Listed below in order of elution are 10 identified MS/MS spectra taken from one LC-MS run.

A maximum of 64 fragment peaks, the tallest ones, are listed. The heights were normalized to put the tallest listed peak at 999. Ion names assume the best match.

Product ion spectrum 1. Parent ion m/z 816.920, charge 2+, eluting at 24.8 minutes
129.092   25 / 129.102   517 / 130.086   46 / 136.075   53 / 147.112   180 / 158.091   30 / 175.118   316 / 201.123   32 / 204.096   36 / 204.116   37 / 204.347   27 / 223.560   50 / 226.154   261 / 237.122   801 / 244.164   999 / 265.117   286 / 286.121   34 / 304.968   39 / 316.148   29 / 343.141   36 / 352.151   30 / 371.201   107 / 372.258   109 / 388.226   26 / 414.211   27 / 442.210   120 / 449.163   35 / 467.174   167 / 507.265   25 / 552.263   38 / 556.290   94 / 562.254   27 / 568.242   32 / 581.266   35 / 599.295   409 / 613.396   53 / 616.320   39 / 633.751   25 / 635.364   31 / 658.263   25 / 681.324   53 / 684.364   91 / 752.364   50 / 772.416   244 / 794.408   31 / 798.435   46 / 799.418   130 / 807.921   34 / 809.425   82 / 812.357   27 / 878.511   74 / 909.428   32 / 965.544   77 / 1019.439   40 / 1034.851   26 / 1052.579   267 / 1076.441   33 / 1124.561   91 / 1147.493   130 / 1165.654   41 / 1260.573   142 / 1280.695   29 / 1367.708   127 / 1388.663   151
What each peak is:
mz,ion
129.10,y1-H2O
130.09,y1-NH3
136.08,imm. Y
147.11,y1
201.12,internal IS
226.15,y2-H2O
237.12,a2
244.16,y2
265.12,b2
316.15,internal SDI
352.15,b3
372.26,y3
449.16,b4-H2O
467.17,b4
562.25,b5-H2O
613.40,y6
684.36,y13^2+
878.51,y8
965.54,y9
1019.44,b9
1052.58,y10
1076.44,b10
1147.49,b11
1165.65,y11
1260.57,b12
1280.70,y12
1367.71,y13
1388.66,b13
Proposed peptide: TYSDISSHQGALKPK selected as M+1 - secure, 99%
Elemental formula: C71H114N20O24
Protein match: RNA exonuclease 4 (Rexo4, Q6PAQ4)
Protein positions: 172-186

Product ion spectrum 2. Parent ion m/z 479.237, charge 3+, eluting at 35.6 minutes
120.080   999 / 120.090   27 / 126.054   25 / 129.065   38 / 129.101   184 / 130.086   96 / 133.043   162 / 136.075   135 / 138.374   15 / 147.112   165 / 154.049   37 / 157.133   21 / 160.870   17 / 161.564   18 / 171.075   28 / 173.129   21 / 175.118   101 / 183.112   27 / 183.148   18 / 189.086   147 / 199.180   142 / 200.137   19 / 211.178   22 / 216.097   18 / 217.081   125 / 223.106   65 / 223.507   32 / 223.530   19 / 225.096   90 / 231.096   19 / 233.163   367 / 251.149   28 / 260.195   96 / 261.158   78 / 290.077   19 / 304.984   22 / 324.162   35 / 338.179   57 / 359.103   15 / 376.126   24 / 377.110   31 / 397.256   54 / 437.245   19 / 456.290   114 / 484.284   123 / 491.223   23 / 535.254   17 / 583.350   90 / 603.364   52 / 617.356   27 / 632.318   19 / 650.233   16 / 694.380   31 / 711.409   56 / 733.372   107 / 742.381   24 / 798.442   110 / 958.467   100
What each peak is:
mz,ion
120.08,imm. F
129.10,y1-H2O
130.09,y1-NH3
133.04,imm. C(cam)
147.11,y1
189.09,internal SE-CO
216.10,internal SQ
217.08,internal SE
225.10,internal SH
233.16,a2
251.15,internal HL
260.20,y2
261.16,b2
290.08,internal EC[+57.0215]
324.16,internal VSH
338.18,internal SHL
376.13,internal C[+57.0215]SQ
377.11,internal SEC[+57.0215]
397.26,y3
437.25,internal VSHL
484.28,y4
535.25,y9-H2O^2+
583.35,y5
694.38,y6-NH3
711.41,y6
798.44,y7
958.47,y8
Proposed peptide: FLSEC[+57.0215]SQVSHLK selected as M+1 - secure, 99%
Elemental formula: C62H99N17O20S

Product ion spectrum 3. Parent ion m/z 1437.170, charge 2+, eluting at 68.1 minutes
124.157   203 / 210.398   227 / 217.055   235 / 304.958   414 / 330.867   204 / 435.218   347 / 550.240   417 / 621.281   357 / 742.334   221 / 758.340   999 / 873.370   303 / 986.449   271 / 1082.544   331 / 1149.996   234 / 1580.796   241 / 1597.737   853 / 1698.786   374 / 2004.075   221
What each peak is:
mz,ion
435.22,y4
550.24,y5
621.28,y6
742.33,b6
758.34,y7
873.37,y8
986.45,y9
1597.74,y14
1698.79,y15
Proposed peptide: KYESAYGTQFTPC[+57.0215]QLLLDHAN[+0.9840]NSSK - probable, 85% / anything else - outside chance, 15%
Elemental formula: C125H189N33O43S
Protein match: Trifunctional enzyme subunit alpha, mitochondrial (Hadha, Q8BMS1)
Protein positions: 735-759

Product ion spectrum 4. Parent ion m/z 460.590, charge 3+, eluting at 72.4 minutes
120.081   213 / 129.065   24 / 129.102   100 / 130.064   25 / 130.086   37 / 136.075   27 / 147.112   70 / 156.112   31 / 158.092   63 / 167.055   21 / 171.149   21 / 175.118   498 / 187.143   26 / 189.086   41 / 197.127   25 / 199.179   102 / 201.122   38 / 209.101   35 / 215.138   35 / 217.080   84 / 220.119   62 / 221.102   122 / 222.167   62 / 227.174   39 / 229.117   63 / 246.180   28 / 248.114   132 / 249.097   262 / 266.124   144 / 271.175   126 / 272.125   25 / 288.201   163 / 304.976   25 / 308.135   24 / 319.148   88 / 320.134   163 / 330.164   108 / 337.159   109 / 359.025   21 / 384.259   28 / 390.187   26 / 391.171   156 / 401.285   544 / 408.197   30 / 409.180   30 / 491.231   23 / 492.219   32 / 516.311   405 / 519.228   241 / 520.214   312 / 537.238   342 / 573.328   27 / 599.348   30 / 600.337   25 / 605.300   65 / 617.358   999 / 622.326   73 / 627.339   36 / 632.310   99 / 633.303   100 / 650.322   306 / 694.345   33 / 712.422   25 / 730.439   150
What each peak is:
mz,ion
158.09,y1-NH3
175.12,y1
187.14,internal IT-CO
189.09,internal TD-CO
197.13,internal IT-H2O
199.18,internal II-CO
201.12,internal DL-CO
209.10,internal HA
215.14,internal IT
217.08,internal TD
227.17,internal II
229.12,internal DL
248.11,b2-H2O
249.10,b2-NH3
266.12,b2
271.18,y2-NH3
272.13,internal AAE
288.20,y2
319.15,b3-H2O
320.13,b3-NH3
330.16,internal ITD
337.16,b3
384.26,y3-NH3
390.19,b4-H2O
391.17,b4-NH3
401.29,y3
408.20,b4
409.18,internal HAAE
516.31,y4
519.23,b5-H2O
520.21,b5-NH3
537.24,b5
599.35,y5-H2O
600.34,y5-NH3
617.36,y5
622.33,a6
632.31,b6-H2O
650.32,b6
730.44,y6
Proposed peptide: QHAAEIITDLLR - secure, 99%
Elemental formula: C60H102N18O19
Protein match: Far upstream element-binding protein 1 (Fubp1, Q91WJ8)
Protein positions: 329-340

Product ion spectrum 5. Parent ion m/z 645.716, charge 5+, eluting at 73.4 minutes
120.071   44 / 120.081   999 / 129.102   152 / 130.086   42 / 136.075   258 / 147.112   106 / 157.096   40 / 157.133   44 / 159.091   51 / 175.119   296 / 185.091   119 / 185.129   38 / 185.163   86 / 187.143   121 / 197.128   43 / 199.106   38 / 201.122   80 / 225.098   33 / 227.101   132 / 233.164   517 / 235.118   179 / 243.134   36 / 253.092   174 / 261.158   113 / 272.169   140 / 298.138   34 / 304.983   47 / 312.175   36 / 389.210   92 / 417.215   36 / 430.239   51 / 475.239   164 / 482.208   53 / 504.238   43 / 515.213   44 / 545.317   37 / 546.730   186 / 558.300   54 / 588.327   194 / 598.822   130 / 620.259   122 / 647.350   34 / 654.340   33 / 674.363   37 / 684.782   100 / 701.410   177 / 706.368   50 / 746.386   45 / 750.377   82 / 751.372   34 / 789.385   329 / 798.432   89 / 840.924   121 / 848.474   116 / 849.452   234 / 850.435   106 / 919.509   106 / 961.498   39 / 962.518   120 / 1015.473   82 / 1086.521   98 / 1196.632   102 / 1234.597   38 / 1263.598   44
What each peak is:
mz,ion
120.08,imm. F
157.10,internal PS-CO
157.13,internal AI-CO
175.12,y1
185.09,internal PS
185.13,internal AI
201.12,internal IS
225.10,internal SH
233.16,a2
235.12,internal PH
243.13,internal LE
261.16,b2
389.21,y3
504.24,y4
546.73,b10-H2O^2+
598.82,y10^2+
654.34,y11-NH3^2+
706.37,y12^2+
750.38,y6
798.43,y14^2+
849.45,y7
962.52,y8
1196.63,y10
Proposed peptide: FIPSC[+57.0215]SHHSGLEFEAISQPHIVFVDVDR selected as M+1 - probable, 90%
Elemental formula: C145H215N39O43S
Protein match: Preferentially expressed antigen in melanoma-like protein 1 (Pramel1, Q99MW3)
Protein positions: 411-438

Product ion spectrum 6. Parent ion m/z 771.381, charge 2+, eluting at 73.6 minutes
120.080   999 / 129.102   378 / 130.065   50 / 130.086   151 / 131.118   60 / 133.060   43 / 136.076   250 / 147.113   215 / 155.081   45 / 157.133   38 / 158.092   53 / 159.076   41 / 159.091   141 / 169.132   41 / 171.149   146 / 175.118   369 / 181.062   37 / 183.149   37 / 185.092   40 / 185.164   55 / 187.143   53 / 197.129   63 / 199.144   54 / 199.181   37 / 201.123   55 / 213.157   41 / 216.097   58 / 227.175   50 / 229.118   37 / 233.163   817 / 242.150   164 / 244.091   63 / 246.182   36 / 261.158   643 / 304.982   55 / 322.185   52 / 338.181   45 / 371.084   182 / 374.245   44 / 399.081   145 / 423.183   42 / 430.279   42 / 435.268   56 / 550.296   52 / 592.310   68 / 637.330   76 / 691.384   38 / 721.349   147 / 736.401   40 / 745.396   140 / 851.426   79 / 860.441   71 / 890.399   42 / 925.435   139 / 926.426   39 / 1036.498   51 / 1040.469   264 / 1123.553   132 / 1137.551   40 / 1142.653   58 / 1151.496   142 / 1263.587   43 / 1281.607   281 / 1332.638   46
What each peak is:
mz,ion
120.08,imm. F
158.09,y1-NH3
159.08,internal GT
175.12,y1
201.12,internal DI-CO
216.10,internal QN[+0.9840]-CO
229.12,internal DI
233.16,a2
244.09,internal QN[+0.9840]
261.16,b2
322.19,y2
435.27,y3
550.30,y4
637.33,y5
736.40,y6
851.43,y7
1036.50,y9
1123.55,y10
1263.59,y12-H2O
1281.61,y12
Proposed peptide: FLGTSGQN[+0.9840]VSDIFR - secure, 99%
Elemental formula: C68H104N18O23
Protein match: DNA polymerase delta subunit 2 (Pold2, O35654)
Protein positions: 341-354

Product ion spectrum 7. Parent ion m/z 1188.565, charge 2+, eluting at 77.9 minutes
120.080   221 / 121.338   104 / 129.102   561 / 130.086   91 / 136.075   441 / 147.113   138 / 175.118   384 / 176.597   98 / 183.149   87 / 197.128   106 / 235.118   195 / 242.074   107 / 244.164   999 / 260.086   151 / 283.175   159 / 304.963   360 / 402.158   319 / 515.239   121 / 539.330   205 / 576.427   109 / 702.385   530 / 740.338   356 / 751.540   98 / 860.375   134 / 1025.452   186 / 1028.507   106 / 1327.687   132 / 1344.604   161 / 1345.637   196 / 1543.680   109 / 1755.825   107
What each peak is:
mz,ion
120.08,imm. F
129.10,y1-H2O
130.09,y1-NH3
147.11,y1
242.07,b3-H2O
244.16,y2
260.09,b3
740.34,b7
1025.45,b10
1344.60,b13
1543.68,b15
Proposed peptide: DSGFPHVADVSTMQAAQEFIPK selected as M+1 - probable, 90%
Elemental formula: C105H159N27O34S
Protein match: MAX gene-associated protein (Mga, A2AWL7)
Protein positions: 2664-2685

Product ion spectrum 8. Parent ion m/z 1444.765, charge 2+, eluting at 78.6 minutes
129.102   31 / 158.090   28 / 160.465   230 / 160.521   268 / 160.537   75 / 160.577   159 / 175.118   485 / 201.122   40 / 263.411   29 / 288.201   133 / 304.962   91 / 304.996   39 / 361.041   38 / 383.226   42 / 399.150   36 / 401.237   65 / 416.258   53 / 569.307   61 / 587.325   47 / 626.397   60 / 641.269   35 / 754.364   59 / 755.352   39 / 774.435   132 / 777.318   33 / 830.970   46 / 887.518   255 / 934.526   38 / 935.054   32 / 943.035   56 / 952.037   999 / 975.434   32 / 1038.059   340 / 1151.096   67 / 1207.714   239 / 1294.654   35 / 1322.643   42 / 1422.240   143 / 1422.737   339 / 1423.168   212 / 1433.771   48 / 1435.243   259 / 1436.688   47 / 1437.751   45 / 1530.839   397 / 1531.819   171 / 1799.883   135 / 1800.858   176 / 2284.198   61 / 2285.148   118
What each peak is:
mz,ion
158.09,y1-NH3
175.12,y1
201.12,b2
288.20,y2
383.23,b4-H2O
399.15,internal PEGD
401.24,b4
416.26,y4
569.31,b5-H2O
587.33,b5
626.40,y6
774.44,y15^2+
830.97,y16^2+
887.52,y17^2+
934.53,y10-H2O
943.04,y18-H2O^2+
952.04,y18^2+
1038.06,y20^2+
1151.10,y22^2+
1207.71,y12
1294.65,y24^2+
1322.64,b12-H2O
1433.77,y14-NH3
1435.24,prec-H2O^2+
1530.84,y15-NH3
2284.20,y22-NH3
Proposed peptide: LSVTWPEGDELLPNEVRPAGTPIGALR selected as M+1 - secure, 99%
Elemental formula: C129H207N35O40
Protein match: Structural maintenance of chromosomes flexible hinge domain-containing protein 1 (Smchd1, Q6P5D8)
Protein positions: 693-719

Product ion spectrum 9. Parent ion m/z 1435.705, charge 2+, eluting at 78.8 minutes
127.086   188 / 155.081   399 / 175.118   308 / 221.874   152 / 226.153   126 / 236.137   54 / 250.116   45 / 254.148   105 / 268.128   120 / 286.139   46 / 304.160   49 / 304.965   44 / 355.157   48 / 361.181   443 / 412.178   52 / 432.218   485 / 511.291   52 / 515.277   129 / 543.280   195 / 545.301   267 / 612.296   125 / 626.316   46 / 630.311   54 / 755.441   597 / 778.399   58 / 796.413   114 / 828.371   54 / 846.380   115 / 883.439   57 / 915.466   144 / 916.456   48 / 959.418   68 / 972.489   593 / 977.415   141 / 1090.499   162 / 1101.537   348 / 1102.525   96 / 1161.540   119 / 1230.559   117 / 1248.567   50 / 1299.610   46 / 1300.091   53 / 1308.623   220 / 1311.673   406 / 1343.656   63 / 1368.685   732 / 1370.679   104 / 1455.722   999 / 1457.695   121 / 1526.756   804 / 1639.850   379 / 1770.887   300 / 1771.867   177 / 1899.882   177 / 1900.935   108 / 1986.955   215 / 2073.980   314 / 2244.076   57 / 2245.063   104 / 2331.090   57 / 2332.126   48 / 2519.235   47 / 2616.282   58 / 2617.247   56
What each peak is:
mz,ion
127.09,a2
155.08,b2
175.12,y1
226.15,a3
236.14,b3-H2O
254.15,b3
268.13,internal PST-H2O
286.14,internal PST
304.16,y2
361.18,y3
432.22,y4
545.30,y5
626.32,b7
755.44,y7
778.40,b9-H2O
796.41,b9
883.44,b10
915.47,y8
972.49,y9
1101.54,y10
1230.56,b13
1299.61,y26-H2O^2+
1308.62,y26^2+
1311.67,y12
1343.66,b14
1368.69,y13
1455.72,y14
1526.76,y15
1639.85,y16
1770.89,y17
1986.96,y19
2073.98,y20
2244.08,y22
2245.06,y22 M+1
2331.09,y23
2519.24,y25
2616.28,y26
Proposed peptide: GPVPSTSGLSSEMLASGPIEGC[+57.0215]PLLAGER selected as M+1 - secure, 99%
Elemental formula: C121H201N33O43S2
Protein match: Ubiquitin carboxyl-terminal hydrolase 19 (Usp19, Q3UJD6)
Protein positions: 978-1006

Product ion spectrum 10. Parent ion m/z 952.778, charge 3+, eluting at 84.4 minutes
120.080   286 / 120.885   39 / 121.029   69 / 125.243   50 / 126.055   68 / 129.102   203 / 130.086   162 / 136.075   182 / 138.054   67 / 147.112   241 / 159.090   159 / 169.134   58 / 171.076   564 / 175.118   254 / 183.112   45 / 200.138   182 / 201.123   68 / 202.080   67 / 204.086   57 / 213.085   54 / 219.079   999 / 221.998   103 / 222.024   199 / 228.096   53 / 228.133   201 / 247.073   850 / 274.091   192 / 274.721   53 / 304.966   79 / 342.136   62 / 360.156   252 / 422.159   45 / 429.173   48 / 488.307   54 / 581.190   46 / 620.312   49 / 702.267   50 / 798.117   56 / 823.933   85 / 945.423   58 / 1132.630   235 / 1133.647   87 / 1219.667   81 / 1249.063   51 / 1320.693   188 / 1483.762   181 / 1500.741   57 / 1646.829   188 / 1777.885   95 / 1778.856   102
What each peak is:
mz,ion
129.10,y1-H2O
130.09,y1-NH3
136.08,imm. Y
147.11,y1
200.14,internal LN-CO
202.08,internal NS
219.08,a2
228.13,internal LN
247.07,b2
360.16,b3
488.31,y4
702.27,b7-NH3
823.93,y13^2+
1132.63,y9
1219.67,y10
1249.06,b21^2+
1320.69,y11
1483.76,y12
1646.83,y13
1777.89,y14
Proposed peptide: DMLNSSAMDIMYYTSPLYRDELVK selected as M+1 - probable, 85% / anything else - outside chance, 15%
Elemental formula: C125H195N29O41S3
Protein match: Phospholipase DDHD1 (Ddhd1, Q80YA3)
Protein positions: 128-151

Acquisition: The biological material was derived from Mus musculus. The sample: material: male germ cells; fraction: fraction 3. Enzyme: trypsin. Spectra from Q Exactive HF, fragmentation method HCD.